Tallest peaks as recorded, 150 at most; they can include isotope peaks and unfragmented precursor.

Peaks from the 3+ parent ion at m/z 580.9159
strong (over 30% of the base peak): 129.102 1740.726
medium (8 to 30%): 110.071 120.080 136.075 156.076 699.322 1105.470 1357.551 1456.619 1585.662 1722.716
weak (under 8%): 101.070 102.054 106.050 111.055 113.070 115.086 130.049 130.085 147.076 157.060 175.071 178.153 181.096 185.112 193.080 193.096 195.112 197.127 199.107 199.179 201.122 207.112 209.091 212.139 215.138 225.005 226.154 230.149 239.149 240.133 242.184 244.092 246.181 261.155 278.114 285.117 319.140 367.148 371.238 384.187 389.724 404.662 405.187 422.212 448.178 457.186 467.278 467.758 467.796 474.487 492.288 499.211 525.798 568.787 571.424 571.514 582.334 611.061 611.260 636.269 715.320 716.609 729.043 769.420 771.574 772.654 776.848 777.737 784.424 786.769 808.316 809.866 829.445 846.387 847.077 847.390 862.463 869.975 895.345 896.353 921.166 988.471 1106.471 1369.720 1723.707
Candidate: [-17.0265]-QPGRYNFSGDHDVEH (prob. 0.99)
Modified residues: cyclisation to pyroglutamate on the N-terminus
Elemental formula: C75H101N23O26
Bond coverage: 10 of 14
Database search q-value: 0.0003
Source protein: Beta-galactosidase (GLB1, Q58D55)
Protein's organism: Bos taurus
Fragment annotation: 1740.726 -> parent | 1357.551 -> b12 | 1585.662 -> b14 | 699.322 -> b6 | 120.080 -> immonium F | 110.071 -> immonium H | 156.076 -> y1 | 1105.470 -> b10 | 136.075 -> immonium Y | 1456.619 -> b13 | 895.345 -> y8 | 846.387 -> b7 | 636.269 -> y5 | 808.316 -> y7 | 422.212 -> b4 | 499.211 -> y4 | 102.054 -> immonium E | 181.096 -> a2 | 404.662 -> y7²⁺ | 384.187 -> y3 | 405.187 -> b4-NH3 | 448.178 -> y8²⁺ | 209.091 -> b2 | 101.070 -> immonium Q | 285.117 -> y2 | 367.148 -> y6-H2O²⁺ | 847.390 -> b7 isotope | 1106.471 -> b10 isotope | 896.353 -> y8 isotope

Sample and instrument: The specimen is from Bos taurus. Enzyme: none (no digestion step).